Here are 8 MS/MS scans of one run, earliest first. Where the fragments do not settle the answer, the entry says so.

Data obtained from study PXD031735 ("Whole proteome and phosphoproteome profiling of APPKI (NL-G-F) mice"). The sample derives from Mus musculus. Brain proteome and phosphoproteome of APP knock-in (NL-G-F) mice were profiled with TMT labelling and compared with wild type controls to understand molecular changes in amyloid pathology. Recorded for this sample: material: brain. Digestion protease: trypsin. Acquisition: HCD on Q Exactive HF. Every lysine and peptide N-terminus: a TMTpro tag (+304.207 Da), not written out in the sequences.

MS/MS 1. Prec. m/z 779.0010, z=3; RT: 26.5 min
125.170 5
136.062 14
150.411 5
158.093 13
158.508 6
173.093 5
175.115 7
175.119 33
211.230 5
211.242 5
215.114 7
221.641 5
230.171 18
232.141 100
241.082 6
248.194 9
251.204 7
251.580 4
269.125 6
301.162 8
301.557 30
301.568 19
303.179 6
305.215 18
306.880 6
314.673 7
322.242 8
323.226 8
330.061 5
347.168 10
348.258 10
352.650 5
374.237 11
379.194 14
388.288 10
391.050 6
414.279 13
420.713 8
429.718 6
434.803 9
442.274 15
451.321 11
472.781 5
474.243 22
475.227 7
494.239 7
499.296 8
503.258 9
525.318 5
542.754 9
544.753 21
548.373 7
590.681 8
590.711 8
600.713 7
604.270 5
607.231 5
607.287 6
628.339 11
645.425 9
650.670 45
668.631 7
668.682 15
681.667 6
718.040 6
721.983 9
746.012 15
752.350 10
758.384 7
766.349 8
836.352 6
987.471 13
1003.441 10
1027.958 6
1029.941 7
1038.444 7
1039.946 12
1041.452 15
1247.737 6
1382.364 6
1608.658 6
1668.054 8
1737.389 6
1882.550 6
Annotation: {"175.119": "y1", "232.141": "y2", "347.168": "y3", "475.227": "y5", "604.270": "y6", "442.274": "b1", "221.641": "b1 2+", "499.296": "b2", "628.339": "b3", "314.673": "b3 2+", "379.194": "b4 2+", "429.718": "b5 2+", "987.471": "b6", "494.239": "b6 2+", "158.093": "y1-NH3", "215.114": "y2-NH3", "836.352": "y8-H3PO4", "420.713": "b5-H2O 2+", "1003.441": "b15-H3PO4 2+", "414.279": "a1", "305.215": "tag ion"}
Top candidate: HGEETEEERS(ph)YEGAN(deam)GR, probability 80%; alternatively something else, probability 20%

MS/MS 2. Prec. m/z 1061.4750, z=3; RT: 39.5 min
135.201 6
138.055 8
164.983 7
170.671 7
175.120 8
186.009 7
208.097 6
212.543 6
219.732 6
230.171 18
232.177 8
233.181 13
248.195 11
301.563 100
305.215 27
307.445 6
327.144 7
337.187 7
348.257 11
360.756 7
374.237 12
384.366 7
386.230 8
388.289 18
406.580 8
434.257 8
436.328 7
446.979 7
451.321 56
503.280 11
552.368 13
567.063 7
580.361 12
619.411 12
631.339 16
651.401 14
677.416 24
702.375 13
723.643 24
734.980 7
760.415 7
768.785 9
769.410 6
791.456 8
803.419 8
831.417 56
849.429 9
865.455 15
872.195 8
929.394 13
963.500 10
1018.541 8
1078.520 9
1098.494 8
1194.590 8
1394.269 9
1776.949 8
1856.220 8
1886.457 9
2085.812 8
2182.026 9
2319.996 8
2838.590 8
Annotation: {"451.321": "y1", "580.361": "y2", "677.416": "y3", "791.456": "y4", "963.500": "y6", "434.257": "b1", "305.215": "tag ion"}
Top candidate: ENQS(ph)EGKGS(ph)DSDSEGDNPEK at M+1, probability 20%; alternatively ENQS(ph)EGKGSDS(ph)DSEGDNPEK at M+1, probability 20%; alternatively ENQS(ph)EGKGSDSDS(ph)EGDNPEK at M+1, probability 15%; alternatively ENQSEGKGS(ph)DS(ph)DSEGDNPEK at M+1, probability 10%; alternatively something else, probability 35%
Same sequence; the site is what is uncertain.

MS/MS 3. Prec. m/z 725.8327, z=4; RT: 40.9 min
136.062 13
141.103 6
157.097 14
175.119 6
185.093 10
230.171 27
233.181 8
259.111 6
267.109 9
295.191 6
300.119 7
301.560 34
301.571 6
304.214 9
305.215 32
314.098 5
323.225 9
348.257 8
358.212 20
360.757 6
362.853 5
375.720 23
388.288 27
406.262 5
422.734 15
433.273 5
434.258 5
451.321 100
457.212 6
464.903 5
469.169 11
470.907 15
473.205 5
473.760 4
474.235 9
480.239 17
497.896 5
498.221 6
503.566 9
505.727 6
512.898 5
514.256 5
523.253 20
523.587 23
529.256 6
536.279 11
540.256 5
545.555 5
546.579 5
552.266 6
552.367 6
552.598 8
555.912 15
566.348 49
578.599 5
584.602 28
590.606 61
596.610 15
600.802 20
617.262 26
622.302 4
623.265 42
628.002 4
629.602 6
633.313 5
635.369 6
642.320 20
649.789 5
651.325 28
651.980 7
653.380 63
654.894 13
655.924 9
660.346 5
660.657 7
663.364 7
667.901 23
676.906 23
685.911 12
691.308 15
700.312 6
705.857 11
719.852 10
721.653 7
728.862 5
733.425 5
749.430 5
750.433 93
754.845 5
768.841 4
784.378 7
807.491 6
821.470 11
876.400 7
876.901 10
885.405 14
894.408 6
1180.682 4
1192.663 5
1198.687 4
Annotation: {"451.321": "y1", "566.348": "y2", "653.380": "y3", "750.433": "y4", "375.720": "y4 2+", "821.470": "y5", "433.273": "b1", "295.191": "b2 2+", "545.555": "b11 3+", "655.924": "b14 3+", "635.369": "y3-H2O", "358.212": "b4-H3PO4 2+", "422.734": "b5-H3PO4 2+", "649.789": "b9-H3PO4 2+", "700.312": "b10-H3PO4 2+", "768.841": "b11-H3PO4 2+", "300.119": "PSD internal", "469.169": "HESD internal", "305.215": "tag ion"}
Top candidate: QRGS(ph)ETGS(ph)ETHESDLAPSDK at M+1, probability 45%; alternatively QRGS(ph)ET(ph)GSETHESDLAPSDK at M+1, probability 45%; alternatively QRGS(ph)ETGSET(ph)HESDLAPSDK at M+1, probability 5%
Same sequence; the site is what is uncertain.

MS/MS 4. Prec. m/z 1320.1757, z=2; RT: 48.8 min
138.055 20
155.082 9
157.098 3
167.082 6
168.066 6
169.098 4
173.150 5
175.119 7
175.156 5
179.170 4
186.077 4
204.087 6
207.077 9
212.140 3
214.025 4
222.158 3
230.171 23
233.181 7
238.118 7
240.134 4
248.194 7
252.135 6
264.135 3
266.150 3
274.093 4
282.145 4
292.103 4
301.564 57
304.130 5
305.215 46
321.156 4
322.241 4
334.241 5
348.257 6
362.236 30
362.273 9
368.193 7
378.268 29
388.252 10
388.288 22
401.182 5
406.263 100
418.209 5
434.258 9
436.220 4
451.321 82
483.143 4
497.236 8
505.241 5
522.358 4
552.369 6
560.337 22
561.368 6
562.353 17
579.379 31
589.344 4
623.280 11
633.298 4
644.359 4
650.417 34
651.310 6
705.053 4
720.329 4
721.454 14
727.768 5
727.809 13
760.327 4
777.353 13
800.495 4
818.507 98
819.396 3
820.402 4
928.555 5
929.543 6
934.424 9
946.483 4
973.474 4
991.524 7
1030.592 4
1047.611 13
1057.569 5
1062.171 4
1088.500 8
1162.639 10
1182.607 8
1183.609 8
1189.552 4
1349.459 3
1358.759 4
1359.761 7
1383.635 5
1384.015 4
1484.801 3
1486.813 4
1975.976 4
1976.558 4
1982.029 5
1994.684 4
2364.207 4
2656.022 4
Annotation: {"451.321": "y1", "579.379": "y2", "650.417": "y3", "721.454": "y4", "818.507": "y5", "1047.611": "y7", "1162.639": "y8", "1358.759": "y10", "406.263": "b1", "560.337": "b3", "561.368": "y2-H2O", "562.353": "y2-NH3", "929.543": "y6-NH3", "1030.592": "y7-NH3", "1484.801": "y12-H3PO4", "1182.607": "b10-H3PO4", "378.268": "a1", "155.082": "PG internal", "169.098": "PA internal", "240.134": "PAA internal", "252.135": "PGP internal", "264.135": "PPS-H2O internal", "282.145": "PPS internal", "368.193": "QPAA internal", "436.220": "PGPPS internal", "497.236": "PPSSQ internal", "305.215": "tag ion", "1183.609": "b10-H3PO4 isotope", "1359.761": "y10 isotope"}
Top candidate: TPGPPSSQGS(ph)PVDTQPAAQK at M+1, probability 75%; alternatively TPGPPS(ph)SQGSPVDTQPAAQK at M+1, probability 15%; alternatively TPGPPSS(ph)QGSPVDTQPAAQK at M+1, probability 10%
Same sequence; the site is what is uncertain.

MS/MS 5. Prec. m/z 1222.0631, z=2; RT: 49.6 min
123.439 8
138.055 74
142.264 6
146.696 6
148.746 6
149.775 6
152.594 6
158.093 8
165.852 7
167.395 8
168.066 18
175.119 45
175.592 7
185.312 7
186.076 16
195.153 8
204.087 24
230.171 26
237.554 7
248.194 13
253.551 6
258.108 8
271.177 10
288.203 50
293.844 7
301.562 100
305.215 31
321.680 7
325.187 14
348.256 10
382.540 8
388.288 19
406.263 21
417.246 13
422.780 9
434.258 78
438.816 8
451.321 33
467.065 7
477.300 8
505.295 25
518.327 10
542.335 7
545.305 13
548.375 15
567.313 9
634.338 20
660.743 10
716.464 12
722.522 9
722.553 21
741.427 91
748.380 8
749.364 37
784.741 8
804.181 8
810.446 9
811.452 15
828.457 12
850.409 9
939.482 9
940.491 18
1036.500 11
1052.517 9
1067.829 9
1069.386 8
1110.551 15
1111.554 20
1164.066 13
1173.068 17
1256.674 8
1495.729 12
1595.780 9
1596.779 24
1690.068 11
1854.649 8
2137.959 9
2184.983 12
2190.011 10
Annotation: {"175.119": "y1", "288.203": "y2", "417.246": "y3", "545.305": "y4", "741.427": "y6", "828.457": "y7", "434.258": "b1", "505.295": "b2", "634.338": "b3", "749.364": "b4", "158.093": "y1-NH3", "271.177": "y2-NH3", "810.446": "y7-H2O", "939.482": "y8-H2O", "1110.551": "y10-H2O", "1495.729": "y14-NH3", "1595.780": "y15-H3PO4", "406.263": "a1", "477.300": "a2", "325.187": "PVQ internal", "567.313": "PVQEL internal", "305.215": "tag ion", "811.452": "y7-H2O isotope", "940.491": "y8-H2O isotope", "1111.554": "y10-H2O isotope", "1596.779": "y15-H3PO4 isotope"}
Top candidate: EAEN(deam)T(ph)ANQAGNESPVQELR at M+1, probability 85%; alternatively something else, probability 15%
Mods: deamidation on N4 and phosphorylation on T5 | Backbone bonds with an ion: 10 of 18

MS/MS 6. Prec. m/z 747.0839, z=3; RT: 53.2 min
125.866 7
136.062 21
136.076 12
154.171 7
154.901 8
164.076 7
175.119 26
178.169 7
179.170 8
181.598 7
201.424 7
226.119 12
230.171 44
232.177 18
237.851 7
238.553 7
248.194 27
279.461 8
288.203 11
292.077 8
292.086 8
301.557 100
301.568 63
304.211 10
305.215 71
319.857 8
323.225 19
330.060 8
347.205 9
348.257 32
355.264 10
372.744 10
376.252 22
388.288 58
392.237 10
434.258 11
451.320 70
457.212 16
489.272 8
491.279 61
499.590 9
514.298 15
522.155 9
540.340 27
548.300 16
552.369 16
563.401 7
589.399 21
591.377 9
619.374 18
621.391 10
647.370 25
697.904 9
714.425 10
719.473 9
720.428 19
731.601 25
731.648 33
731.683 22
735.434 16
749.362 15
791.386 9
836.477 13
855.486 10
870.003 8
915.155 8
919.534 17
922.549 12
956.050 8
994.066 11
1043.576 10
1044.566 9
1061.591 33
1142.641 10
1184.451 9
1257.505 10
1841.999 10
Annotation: {"451.320": "y1", "552.369": "y2", "376.252": "b1", "491.279": "b2", "548.300": "b3", "647.370": "b4", "540.340": "b5 2+", "621.391": "y3-H3PO4", "735.434": "y4-H3PO4", "836.477": "y5-H3PO4", "1061.591": "y7-H3PO4", "348.257": "a1", "619.374": "a4", "589.399": "GVK internal", "305.215": "tag ion"}
Top candidate: ADGVKPQTNS(ph)TK at M+1, probability 95%
Mods: phosphorylation on S10 | Backbone bonds with an ion: 7 of 11

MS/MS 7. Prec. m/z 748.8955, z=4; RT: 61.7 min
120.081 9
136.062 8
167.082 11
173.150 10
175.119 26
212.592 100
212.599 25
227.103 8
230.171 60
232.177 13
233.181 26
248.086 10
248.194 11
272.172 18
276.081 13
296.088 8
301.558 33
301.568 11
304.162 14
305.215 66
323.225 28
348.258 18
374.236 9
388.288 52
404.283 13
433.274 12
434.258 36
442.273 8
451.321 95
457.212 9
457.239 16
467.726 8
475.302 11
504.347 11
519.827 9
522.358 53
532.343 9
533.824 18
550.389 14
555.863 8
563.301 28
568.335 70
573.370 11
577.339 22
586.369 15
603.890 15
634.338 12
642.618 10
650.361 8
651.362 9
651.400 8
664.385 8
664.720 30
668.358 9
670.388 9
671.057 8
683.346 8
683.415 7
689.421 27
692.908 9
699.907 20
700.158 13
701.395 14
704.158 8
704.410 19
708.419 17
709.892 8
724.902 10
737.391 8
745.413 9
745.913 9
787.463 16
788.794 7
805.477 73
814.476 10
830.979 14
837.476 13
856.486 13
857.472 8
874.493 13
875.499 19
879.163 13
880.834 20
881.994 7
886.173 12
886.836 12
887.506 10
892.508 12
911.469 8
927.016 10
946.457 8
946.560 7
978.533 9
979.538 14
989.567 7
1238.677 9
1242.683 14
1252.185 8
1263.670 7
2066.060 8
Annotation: {"451.321": "y1", "522.358": "y2", "651.400": "y3", "708.419": "y4", "805.477": "y5", "434.258": "b1", "563.301": "b2", "634.338": "b3", "533.824": "b4 2+", "504.347": "y2-H2O", "787.463": "y5-H2O", "874.493": "y6-H3PO4", "689.421": "y8-H3PO4 2+", "830.979": "y11-H3PO4 2+", "568.335": "b5-H3PO4 2+", "709.892": "b8-H3PO4 2+", "745.413": "b9-H3PO4 2+", "305.215": "tag ion", "745.913": "b9-H3PO4 2+ isotope", "875.499": "y6-H3PO4 isotope"}
Top candidate: EEAKS(ph)PGEAKS(ph)PGEAK at M+1, probability 99%
Mods: phosphorylation on S5 and phosphorylation on S11 | Backbone bonds with an ion: 9 of 15 | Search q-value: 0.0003

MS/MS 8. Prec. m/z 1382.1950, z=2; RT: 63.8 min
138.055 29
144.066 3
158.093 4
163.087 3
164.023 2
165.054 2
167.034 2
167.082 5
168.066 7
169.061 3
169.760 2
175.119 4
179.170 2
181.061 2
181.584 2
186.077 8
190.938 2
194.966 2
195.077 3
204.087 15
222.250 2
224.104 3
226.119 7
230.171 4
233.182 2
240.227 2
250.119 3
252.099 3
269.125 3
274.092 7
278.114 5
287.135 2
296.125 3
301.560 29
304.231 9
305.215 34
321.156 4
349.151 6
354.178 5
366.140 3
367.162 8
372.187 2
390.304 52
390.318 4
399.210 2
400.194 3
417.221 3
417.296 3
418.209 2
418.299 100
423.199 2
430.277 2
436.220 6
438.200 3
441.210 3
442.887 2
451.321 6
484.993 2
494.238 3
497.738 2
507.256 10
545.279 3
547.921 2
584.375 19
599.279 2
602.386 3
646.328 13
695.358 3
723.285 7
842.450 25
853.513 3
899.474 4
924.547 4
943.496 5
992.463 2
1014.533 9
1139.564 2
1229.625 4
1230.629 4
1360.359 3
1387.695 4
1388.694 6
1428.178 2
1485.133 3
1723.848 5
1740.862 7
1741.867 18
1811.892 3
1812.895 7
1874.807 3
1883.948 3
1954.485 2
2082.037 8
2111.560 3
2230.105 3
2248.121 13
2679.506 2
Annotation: {"175.119": "y1", "417.221": "y4", "545.279": "y5", "646.328": "y6", "842.450": "y8", "943.496": "y9", "1014.533": "y10", "1229.625": "y12", "1387.695": "y14", "1740.862": "y17", "1811.892": "y18", "418.299": "b1", "158.093": "y1-NH3", "399.210": "y4-H2O", "400.194": "y4-NH3", "1723.848": "y17-NH3", "584.375": "b3-H3PO4", "853.513": "b6-H3PO4", "924.547": "b7-H3PO4", "390.304": "a1", "226.119": "PQ internal", "269.125": "QSA-H2O internal", "287.135": "QSA internal", "354.178": "PQQ internal", "441.210": "PQQS internal", "599.279": "PQQSAS internal", "305.215": "tag ion", "1230.629": "y12 isotope", "1388.694": "y14 isotope", "1741.867": "y17 isotope", "1812.895": "y18 isotope"}
Top candidate: LPS(ph)PTAAPQQSASQATPVTQGQGR at M+1, probability 50%; alternatively LPSPT(ph)AAPQQSASQATPVTQGQGR at M+1, probability 45%
Same sequence; the site is what is uncertain.